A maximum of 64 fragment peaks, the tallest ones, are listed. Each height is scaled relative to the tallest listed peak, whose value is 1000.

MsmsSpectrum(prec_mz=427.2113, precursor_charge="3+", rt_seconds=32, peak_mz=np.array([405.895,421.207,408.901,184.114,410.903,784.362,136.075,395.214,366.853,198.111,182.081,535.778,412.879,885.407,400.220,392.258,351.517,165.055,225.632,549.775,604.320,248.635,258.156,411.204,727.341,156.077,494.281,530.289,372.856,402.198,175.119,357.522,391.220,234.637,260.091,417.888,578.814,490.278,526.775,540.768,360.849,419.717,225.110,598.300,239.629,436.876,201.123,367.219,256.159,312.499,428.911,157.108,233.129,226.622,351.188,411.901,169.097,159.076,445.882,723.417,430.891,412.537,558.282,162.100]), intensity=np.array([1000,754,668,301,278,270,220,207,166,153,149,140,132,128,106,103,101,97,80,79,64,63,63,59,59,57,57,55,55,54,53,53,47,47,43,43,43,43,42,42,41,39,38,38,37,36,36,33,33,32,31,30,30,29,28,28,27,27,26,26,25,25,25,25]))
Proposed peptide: RTHTGERPYY [confident, 99%]
Mods: none; Bonds covered: 7 of 9; From protein: Zinc finger protein 143 (ZNF143, P52747); Residues: 349-358; Measured neutral mass: 1278.612 Da; Residues whose order the peaks leave open: R1-T2, P8-Y9
Identified fragments:
136.075: Imm-Y
182.081: y1
198.111: b3++
239.629: b4-H2O++
248.635: b4++
258.156: b2
367.219: a3
395.214: b3
411.204: b7-NH3++
419.717: b7++
421.207: precursor-H2O+++
540.768: b9-H2O++
549.775: b9++
598.300: y4
727.341: y5
784.362: y6
885.407: y7

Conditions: The specimen is from Homo sapiens. Sample conditions: strain: LP-1; material: cell line MHC class I immunopeptides; extract: 35% acetonitrile C18 elution. No protease step here; the peptides were measured undigested. Tandem mass spectra were obtained on Q Exactive by means of HCD fragmentation.